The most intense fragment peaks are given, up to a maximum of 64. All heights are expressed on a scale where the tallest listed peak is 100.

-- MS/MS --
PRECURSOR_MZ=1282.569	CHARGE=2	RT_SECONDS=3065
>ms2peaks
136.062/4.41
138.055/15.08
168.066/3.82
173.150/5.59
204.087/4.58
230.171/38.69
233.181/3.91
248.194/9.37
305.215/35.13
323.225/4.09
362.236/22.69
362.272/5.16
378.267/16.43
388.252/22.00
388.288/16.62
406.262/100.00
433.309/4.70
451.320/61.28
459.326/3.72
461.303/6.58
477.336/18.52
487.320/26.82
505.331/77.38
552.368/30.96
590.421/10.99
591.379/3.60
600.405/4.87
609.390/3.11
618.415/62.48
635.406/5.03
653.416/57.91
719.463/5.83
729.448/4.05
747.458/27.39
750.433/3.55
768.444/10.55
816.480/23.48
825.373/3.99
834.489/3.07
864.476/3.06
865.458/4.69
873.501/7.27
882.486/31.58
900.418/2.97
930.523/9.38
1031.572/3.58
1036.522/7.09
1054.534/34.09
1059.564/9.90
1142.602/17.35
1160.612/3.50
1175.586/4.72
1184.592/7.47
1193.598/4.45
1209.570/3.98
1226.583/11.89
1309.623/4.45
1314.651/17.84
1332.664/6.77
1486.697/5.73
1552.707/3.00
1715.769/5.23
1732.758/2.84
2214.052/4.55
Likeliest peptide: [TMTpro]-TVLES[Phospho]GGET[Phospho]GDGDNDTTK[TMTpro] [99%]
Molecular formula: C86[13C]14H166N22[15N]4O47P2
Monoisotopic mass: 2563.1225 Da
Matched intensity: 72%
Cleavages seen: 11 of 17
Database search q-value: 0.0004
Species: Mus musculus
Precursor neutral mass: 2563.123 Da
Order taken from the database: S5-T9, G10-D11, G12-D13
Ion assignments: 451.320: y1, 552.368: y2, 653.416: y3, 768.444: y4, 882.486: y5, 1054.534: y7, 1226.583: y9, 406.262: b1, 505.331: b2, 618.415: b3, 747.458: b4, 433.309: y1-H2O, 635.406: y3-H2O, 750.433: y4-H2O, 864.476: y5-H2O, 865.458: y5-NH3, 1036.522: y7-H2O, 1309.623: y10-H3PO4, 1552.707: y13-H3PO4, 487.320: b2-H2O, 600.405: b3-H2O, 729.448: b4-H2O, 816.480: b5-H3PO4, 873.501: b6-H3PO4, 930.523: b7-H3PO4, 1059.564: b8-H3PO4, 378.267: a1, 477.336: a2, 590.421: a3, 719.463: a4, 305.215: intact tag

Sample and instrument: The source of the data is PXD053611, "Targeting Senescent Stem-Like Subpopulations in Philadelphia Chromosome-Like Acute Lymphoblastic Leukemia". The sample originates from Mus musculus. Sample conditions: run type: fraction series; material: leukemia cells from xenograft; health: CRLF2-rearranged Ph-like B-cell acute lymphoblastic leukemia; treatment: ruxolitinib in vivo; extract: TiO2 phosphopeptide enrichment; mixed channels: ruxolitinib 0, 3, 7, 28, 56 days in two xenograft models; fraction: 11. Digestion enzyme: trypsin. The mass spectrometer used was Q Exactive HF, with HCD as the fragmentation method.